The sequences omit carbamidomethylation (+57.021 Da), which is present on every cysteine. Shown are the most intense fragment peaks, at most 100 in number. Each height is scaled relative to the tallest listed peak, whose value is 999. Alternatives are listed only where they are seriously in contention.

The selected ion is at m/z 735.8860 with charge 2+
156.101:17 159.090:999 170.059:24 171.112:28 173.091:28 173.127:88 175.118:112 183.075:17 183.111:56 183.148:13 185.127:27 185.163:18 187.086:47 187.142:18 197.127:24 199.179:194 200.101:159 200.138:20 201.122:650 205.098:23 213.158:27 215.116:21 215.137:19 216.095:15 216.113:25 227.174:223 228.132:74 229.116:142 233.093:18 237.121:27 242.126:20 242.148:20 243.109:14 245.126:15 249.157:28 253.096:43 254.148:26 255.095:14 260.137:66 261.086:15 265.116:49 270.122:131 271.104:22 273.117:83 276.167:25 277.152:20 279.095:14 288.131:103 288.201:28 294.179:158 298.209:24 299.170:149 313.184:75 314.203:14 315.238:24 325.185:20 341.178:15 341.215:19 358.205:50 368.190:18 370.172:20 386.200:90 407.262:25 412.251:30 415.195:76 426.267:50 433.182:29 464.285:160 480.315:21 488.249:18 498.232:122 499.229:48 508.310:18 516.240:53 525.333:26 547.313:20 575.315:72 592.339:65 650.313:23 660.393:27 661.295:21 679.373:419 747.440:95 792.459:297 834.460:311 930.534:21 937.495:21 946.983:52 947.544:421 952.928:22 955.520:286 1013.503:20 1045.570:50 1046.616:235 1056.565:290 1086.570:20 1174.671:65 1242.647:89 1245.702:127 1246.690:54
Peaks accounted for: y2+ = 294.179; y3+ = 407.262; y4+ = 464.285; y5+ = 592.339; y6+ = 679.373; y7+ = 792.459; y8+ = 955.520; y9+ = 1056.565; y10+ = 1242.647; b2+ = 229.116; b3+ = 415.195; b4+ = 516.240; y2-H2O+ = 276.167; y2-NH3+ = 277.152; y5-NH3+ = 575.315; y8-H2O+ = 937.495; b4-H2O+ = 498.232; b5-H2O+ = 661.295; a2+ = 201.122; a4+ = 488.249; int GL = 171.112; int SQ = 216.095; int TY-CO = 237.121; int WT-CO = 260.137; int TY = 265.116; int WT-H2O = 270.122; int SQG = 273.117; int WT = 288.131; int QGL = 299.170; int ISQG = 386.200; imm(W) = 159.090
Shortlist:
  DIWTYISQGLFK (99%)
Error: +1.3 ppm
Bond coverage: 9 of 11
Neutral mass: 1469.757 Da
Order not shown by the fragments: D1-I2, F11-K12

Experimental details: The enzyme used for digestion was trypsin. The measurements were made on Q Exactive.